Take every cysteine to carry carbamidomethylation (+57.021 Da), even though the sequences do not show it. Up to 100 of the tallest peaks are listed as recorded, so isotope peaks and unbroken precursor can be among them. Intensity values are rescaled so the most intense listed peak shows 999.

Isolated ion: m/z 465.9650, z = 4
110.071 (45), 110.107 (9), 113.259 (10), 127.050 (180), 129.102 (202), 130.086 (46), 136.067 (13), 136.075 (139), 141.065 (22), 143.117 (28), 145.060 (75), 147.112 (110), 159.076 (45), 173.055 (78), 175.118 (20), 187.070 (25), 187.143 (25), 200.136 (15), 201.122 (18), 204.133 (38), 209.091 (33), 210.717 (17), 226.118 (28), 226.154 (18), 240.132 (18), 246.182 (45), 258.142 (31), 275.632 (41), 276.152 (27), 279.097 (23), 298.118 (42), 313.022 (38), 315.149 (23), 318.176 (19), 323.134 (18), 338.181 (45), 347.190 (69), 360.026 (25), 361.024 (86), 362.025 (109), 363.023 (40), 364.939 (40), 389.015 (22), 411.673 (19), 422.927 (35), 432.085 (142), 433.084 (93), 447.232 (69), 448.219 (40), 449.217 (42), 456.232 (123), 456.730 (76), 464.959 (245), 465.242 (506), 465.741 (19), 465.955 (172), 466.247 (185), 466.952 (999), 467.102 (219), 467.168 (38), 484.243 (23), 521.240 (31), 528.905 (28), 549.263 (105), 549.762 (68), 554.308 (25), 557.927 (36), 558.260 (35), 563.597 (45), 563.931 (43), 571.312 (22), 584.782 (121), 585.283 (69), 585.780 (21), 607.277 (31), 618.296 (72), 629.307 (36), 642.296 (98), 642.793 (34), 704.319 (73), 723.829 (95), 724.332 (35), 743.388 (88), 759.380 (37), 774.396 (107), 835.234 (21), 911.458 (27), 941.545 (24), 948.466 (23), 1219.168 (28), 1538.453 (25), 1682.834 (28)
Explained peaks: 147.112: y1 | 276.152: y2 | 347.190: y3 | 774.396: y7 | 911.458: y8 | 456.232: y8^2 | 549.263: y10^2 | 584.782: y11^2 | 642.296: y12^2 | 723.829: y13^2 | 563.597: y15^3 | 173.055: b2 | 129.102: y1-18 | 130.086: y1-17 | 258.142: y2-18 | 447.232: y8-18^2 | 145.060: a2 | 110.071: Imm-H | 136.075: Imm-Y | 456.730: y8^2 13C | 549.762: y10^2 13C | 563.931: y15^3 13C | 585.283: y11^2 13C | 585.780: y11^2 13C2 | 642.793: y12^2 13C | 724.332: y13^2 13C
Proposed peptide: GDNKYDAGEHGLQEAEK, secure
Calculated monoisotopic mass: 1859.8286 Da
Bond coverage: 10 of 16
Neutral mass: 1859.831 Da

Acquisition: Organism(s): Homo sapiens. Precursor fragmentation: HCD.